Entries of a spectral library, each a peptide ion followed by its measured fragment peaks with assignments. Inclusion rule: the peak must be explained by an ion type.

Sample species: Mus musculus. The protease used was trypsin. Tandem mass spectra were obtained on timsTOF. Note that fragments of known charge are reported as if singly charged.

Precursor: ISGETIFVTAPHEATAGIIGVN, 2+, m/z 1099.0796
201.124 (19) = b2
232.129 (30) = y2
270.181 (32) = int IGV
274.103 (25) = int SGE
289.151 (15) = y3
375.150 (24) = int SGET
387.188 (20) = b4
402.236 (46) = y4
460.240 (16) = a5
470.225 (100) = b5-H2O
488.236 (57) = b5
583.310 (34) = b6-H2O
601.320 (31) = b6
607.284 (32) = int PHEATA
730.379 (18) = b7-H2O
748.387 (26) = b7
1178.617 (44) = y12
1249.653 (14) = y13
1350.704 (35) = y14
1382.696 (15) = b13
1449.775 (21) = y15
1596.836 (46) = y16
1664.829 (18) = b17-H2O
1682.838 (71) = b17
1795.921 (66) = b18
1909.012 (22) = b19
P(correct): 99%